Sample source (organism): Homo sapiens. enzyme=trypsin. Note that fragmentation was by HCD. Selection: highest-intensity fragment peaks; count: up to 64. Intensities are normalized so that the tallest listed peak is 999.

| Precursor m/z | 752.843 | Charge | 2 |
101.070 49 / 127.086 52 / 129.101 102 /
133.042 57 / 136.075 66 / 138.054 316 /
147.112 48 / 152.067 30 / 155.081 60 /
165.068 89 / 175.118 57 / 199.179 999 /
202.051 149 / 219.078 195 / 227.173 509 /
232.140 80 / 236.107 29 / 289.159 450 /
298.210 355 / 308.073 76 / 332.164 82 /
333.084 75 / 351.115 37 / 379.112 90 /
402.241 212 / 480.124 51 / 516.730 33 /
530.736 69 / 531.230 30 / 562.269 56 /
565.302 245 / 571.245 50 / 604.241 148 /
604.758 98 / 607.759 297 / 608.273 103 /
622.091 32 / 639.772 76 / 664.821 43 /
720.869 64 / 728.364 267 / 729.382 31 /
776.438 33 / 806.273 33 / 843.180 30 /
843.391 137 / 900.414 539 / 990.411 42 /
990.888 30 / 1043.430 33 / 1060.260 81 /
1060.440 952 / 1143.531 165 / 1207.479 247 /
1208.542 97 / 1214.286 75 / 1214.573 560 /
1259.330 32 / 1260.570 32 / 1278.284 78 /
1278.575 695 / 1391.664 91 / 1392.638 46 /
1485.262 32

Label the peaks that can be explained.
* 175.118 = y1
* 232.140 = y2
* 289.159 = y3
* 402.241 = y4
* 565.302 = y5
* 728.364 = y6
* 843.391 = y7
* 900.414 = y8
* 1060.440 = y9
* 1207.479 = y10
* 604.241 = y10++
* 227.173 = b2
* 298.210 = b3
* 199.179 = a2
* 219.078 = internal AM[+15.9949]
* 308.073 = internal M[+15.9949]C[+57.0215]
* 333.084 = internal C[+57.0215]GD
* 133.042 = C(cam) immonium
* 136.075 = Y immonium

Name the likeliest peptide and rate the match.
IIAM[+15.9949]C[+57.0215]GDYYIGGR 99%

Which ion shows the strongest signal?
m/z 199.179: a2, the first 2 residues (II), charge 1+, minus CO.